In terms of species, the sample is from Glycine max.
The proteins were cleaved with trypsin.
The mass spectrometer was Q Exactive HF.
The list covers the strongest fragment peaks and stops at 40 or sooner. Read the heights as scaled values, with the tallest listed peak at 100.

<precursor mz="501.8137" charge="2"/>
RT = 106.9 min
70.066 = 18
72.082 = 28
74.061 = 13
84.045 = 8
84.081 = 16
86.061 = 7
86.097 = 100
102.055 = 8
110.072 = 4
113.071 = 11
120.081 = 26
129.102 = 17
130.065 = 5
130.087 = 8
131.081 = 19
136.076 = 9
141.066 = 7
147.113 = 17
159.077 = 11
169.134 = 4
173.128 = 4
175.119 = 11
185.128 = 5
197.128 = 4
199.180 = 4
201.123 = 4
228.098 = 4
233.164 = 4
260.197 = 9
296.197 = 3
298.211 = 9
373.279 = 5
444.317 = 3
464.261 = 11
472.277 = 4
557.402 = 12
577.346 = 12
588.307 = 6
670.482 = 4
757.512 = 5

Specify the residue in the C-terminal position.
That is lysine (K).

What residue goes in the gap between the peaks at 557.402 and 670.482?
That is a gap of 113.080, so it matches leucine or isoleucine (L/I) (residue mass 113.084).

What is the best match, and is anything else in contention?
{"GTSSILALIK": "99%"}

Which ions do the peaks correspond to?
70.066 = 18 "?"
72.082 = 28 "?"
74.061 = 13 "immonium T"
84.045 = 8 "?"
84.081 = 16 "immonium K-NH3"
86.061 = 7 "?"
86.097 = 100 "immonium L/I"
102.055 = 8 "?"
110.072 = 4 "?"
113.071 = 11 "?"
120.081 = 26 "?"
129.102 = 17 "y1-H2O"
130.065 = 5 "?"
130.087 = 8 "y1-NH3"
131.081 = 19 "a2"
136.076 = 9 "?"
141.066 = 7 "b2-H2O"
147.113 = 17 "y1"
159.077 = 11 "b2"
169.134 = 4 "?"
173.128 = 4 "internal SI-CO"
175.119 = 11 "?"
185.128 = 5 "internal LA"
197.128 = 4 "?"
199.180 = 4 "?"
201.123 = 4 "internal SI"
228.098 = 4 "b3-H2O"
233.164 = 4 "?"
260.197 = 9 "y2"
296.197 = 3 "?"
298.211 = 9 "internal ILA"
373.279 = 5 "y3"
444.317 = 3 "y4"
464.261 = 11 "?"
472.277 = 4 "?"
557.402 = 12 "y5"
577.346 = 12 "?"
588.307 = 6 "?"
670.482 = 4 "y6"
757.512 = 5 "y7"

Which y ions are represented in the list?
y1, y2, y3, y4, y5, y6 and y7.

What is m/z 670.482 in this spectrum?
m/z 670.482, ion y6, the last 6 residues (ILALIK), charge 1+.

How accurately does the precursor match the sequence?
Calculated m/z: 501.8133; error: +0.7 ppm.